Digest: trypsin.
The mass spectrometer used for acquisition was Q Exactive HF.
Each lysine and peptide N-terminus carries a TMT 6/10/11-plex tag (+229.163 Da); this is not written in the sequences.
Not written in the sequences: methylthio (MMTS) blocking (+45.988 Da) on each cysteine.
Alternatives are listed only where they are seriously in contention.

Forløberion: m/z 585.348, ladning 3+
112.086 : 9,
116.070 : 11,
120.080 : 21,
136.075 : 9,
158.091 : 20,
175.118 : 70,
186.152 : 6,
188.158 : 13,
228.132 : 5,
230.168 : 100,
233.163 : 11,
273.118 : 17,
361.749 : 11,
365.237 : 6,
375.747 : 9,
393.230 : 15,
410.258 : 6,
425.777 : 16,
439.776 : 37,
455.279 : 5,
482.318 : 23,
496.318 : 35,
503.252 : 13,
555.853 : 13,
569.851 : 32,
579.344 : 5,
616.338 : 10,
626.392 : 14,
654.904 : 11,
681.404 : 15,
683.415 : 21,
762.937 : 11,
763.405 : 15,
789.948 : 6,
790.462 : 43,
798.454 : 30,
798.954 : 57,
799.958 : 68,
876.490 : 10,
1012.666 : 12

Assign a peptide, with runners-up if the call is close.
YKQIFLGGVDR, 99%

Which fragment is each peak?
imm(R-NH3) at 112.09; imm(F) at 120.08; imm(Y) at 136.08; y1-NH3 at 158.09; y1 at 175.12; internal-LGG at 228.13; cleaved tag at 230.17; y2-NH3 at 273.12; a1 at 365.24; b2²⁺ at 375.75; b1 at 393.23; b3²⁺ at 439.78; b4²⁺ at 496.32; y5 at 503.25; b5²⁺ at 569.85; prec-H2O³⁺ at 579.34; y6 at 616.34; b6²⁺ at 626.39; b7²⁺ at 654.90; y10²⁺ at 681.40; b8²⁺ at 683.42; y7 at 763.41; b10²⁺ at 790.46; y8 at 876.49

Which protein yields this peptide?
ADP/ATP translocase 1 (Slc25a4, P48962, Mus musculus), residues 95 to 105; the same sequence is also encoded elsewhere (other genes: 1).